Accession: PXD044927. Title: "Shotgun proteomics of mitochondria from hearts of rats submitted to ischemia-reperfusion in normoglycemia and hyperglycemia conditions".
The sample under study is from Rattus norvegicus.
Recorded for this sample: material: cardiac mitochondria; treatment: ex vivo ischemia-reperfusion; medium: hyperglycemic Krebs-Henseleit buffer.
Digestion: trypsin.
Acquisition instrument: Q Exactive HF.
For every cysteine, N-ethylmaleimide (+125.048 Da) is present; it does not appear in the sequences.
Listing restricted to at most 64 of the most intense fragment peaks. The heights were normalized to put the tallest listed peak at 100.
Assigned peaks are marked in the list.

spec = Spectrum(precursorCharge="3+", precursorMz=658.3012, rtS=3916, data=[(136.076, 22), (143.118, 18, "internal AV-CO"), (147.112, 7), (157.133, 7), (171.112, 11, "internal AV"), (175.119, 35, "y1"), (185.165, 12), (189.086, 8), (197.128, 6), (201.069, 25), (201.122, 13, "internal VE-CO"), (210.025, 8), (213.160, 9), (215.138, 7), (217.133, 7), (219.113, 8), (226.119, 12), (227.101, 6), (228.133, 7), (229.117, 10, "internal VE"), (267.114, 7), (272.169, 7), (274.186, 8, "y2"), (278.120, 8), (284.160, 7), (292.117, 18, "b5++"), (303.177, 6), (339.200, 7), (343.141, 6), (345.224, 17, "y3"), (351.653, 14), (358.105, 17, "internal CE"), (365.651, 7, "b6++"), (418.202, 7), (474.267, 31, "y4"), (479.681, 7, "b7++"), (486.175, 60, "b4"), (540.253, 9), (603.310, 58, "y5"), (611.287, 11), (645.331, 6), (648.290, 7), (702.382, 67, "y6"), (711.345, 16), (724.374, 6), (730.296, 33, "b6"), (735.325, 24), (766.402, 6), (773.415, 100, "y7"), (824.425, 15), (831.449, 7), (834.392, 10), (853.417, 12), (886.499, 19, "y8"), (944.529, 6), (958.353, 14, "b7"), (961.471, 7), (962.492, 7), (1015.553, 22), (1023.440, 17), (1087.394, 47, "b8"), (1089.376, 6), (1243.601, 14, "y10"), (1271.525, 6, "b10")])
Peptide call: HSM[Oxidation]NPFCEIAVEEAVR
Probability correct: 99%
Competing matches: n/a
Precursor error: -0.1 ppm | Explained intensity: 59% | Bond coverage: 12 of 15 | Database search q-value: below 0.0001 | Organism: Rattus norvegicus | Order not shown by the fragments: H1-N4